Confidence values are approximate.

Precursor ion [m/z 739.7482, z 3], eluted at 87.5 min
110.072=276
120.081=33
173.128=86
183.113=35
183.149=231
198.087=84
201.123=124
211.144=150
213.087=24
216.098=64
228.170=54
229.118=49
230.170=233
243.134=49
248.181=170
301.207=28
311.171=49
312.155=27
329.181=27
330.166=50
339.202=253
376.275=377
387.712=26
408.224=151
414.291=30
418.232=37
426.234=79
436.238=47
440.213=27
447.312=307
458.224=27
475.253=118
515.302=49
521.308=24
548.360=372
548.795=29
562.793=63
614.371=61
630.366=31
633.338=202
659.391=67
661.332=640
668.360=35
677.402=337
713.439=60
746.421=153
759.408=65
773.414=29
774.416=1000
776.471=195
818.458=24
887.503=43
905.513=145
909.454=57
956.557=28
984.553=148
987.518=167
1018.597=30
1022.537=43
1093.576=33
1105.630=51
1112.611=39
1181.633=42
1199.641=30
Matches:
1. (tmt)-GMGWIPIQSLEVETAK(tmt): 99%
Calculated monoisotopic mass: 2216.2281 Da | Matched intensity: 79% | Backbone bonds with an ion: 13 of 15 | From protein: Nebulin (NEB, F6U1P4) | Residues: 1686-1701 | Taxon: Equus caballus | Neutral mass: 2216.223 Da | Residues whose order the peaks leave open: G1-M2, P6-I7
Assigned peaks:
- 173.128: int. SL-CO
- 183.113: int. SL-H2O
- 183.149: int. IP-CO
- 198.087: int. QS-H2O
- 201.123: int. SL
- 211.144: int. IP
- 216.098: int. QS
- 229.118: int. EV
- 230.170: cleaved tag
- 243.134: int. LE
- 311.171: int. IQS-H2O
- 312.155: int. SLE-H2O
- 329.181: int. IQS
- 330.166: int. SLE
- 339.202: y_4^2+
- 376.275: y_1
- 418.232: b_2
- 426.234: int. PIQS
- 447.312: y_2
- 458.224: int. QSLE
- 475.253: b_3
- 548.360: y_3
- 633.338: a_4
- 659.391: y_4-H2O
- 661.332: b_4
- 668.360: int. PIQSLE
- 677.402: y_4
- 746.421: a_5
- 774.416: b_5
- 776.471: y_5
- 887.503: y_6-H2O
- 905.513: y_6
- 956.557: a_7
- 984.553: b_7
- 1018.597: y_7
- 1105.630: y_8
- 1112.611: b_8
- 1181.633: b_9-H2O
- 1199.641: b_9
Probably co-isolated: (tmt)-IGDVVLSIDGISAQGMTHLEAQNK(tmt)/4 at m/z 739.40, with b_3 515.302, b_4 614.371, b_5 713.439, y_5 818.458

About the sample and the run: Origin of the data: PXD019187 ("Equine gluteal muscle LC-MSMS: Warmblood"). The biological source of the sample is Equus caballus. Proteins were digested with trypsin. Instrument used: Q Exactive HF.